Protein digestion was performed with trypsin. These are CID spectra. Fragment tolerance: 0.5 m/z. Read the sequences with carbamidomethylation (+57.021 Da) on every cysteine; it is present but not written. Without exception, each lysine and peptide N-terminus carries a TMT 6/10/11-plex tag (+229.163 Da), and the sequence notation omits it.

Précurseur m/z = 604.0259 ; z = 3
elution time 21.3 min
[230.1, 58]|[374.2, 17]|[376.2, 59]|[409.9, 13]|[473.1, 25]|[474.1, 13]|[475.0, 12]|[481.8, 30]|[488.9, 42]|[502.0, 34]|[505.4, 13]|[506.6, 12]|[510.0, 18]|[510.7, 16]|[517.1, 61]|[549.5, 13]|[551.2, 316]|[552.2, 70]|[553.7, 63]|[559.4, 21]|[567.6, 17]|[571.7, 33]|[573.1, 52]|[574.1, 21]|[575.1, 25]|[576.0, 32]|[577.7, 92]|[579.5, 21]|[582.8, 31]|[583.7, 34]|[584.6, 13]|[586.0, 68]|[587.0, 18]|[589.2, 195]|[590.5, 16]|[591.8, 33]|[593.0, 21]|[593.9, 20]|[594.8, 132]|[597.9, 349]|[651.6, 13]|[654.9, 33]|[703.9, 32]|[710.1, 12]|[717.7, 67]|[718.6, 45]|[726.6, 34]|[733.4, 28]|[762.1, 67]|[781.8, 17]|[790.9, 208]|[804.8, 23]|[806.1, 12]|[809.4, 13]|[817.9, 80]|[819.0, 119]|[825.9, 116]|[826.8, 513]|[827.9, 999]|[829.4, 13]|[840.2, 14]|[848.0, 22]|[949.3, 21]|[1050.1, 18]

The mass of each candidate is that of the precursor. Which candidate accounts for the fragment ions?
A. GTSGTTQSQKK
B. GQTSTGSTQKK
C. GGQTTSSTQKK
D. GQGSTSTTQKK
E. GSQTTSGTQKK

E fits best.

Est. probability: 99%
Labelled peaks:
  597.9 parent-H2O+++
  376.2 y1
  654.9 y8++